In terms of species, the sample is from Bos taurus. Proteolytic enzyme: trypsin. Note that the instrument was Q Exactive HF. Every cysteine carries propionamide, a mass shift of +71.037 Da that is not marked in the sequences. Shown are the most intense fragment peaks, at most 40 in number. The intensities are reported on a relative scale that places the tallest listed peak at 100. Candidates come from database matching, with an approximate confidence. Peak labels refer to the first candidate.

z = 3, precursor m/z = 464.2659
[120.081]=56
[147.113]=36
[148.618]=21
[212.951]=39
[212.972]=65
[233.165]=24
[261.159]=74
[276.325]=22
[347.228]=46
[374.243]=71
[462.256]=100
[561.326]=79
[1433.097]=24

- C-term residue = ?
  It is lysine (K).

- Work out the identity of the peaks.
  147.113 (y1+), 347.228 (y3+), 462.256 (y4+), 561.326 (y5+), 261.159 (b2+), 374.243 (b3+), 233.165 (a2+), 120.081 (F immonium)

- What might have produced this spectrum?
  LFLVEDLVDSLK
Confidence in the match: 0.99

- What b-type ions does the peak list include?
  b2 and b3.

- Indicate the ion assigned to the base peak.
  m/z 462.256 represents y4+, namely the last 4 residues (DSLK), charge 1+.

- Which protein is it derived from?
  Reticulon-3 (RTN3, Q08D83), residues 172 to 183.